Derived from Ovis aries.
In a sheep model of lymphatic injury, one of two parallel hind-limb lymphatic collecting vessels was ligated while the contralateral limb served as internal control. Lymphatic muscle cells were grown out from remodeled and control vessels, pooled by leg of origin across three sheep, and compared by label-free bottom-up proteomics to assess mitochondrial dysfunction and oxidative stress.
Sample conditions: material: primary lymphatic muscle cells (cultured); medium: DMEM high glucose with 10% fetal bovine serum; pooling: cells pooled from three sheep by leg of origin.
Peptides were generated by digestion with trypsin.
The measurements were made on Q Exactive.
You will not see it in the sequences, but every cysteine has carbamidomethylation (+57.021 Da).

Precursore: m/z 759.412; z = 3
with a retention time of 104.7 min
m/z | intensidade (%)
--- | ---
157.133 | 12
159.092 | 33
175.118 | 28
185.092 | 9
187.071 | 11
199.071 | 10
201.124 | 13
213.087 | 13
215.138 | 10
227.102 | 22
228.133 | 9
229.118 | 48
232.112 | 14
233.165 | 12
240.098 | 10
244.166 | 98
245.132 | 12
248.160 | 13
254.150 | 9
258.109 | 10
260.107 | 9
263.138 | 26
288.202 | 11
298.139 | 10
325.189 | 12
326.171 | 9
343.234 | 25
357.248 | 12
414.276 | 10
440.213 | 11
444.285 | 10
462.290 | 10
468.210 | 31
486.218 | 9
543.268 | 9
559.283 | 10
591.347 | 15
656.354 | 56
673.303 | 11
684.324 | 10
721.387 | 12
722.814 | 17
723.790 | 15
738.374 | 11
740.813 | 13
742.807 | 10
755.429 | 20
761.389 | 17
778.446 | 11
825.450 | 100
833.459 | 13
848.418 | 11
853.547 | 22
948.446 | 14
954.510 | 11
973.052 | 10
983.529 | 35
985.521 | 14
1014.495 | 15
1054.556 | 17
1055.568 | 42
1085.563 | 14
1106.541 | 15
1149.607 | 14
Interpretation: EGALDLSSLGAIDTTQLFSLPK - 0.90
Chemical formula: C101H166N24O35
Calculated monoisotopic mass: 2275.1947 Da
Intensity explained: 20%
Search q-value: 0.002
Peak assignments:
ion	m/z
b2	187.071
b3-H2O	240.098
y2	244.166
b3	258.109
y3	357.248
y4	444.285
b5-H2O	468.210
b5	486.218
y5	591.347
b11	1014.495
y10	1149.607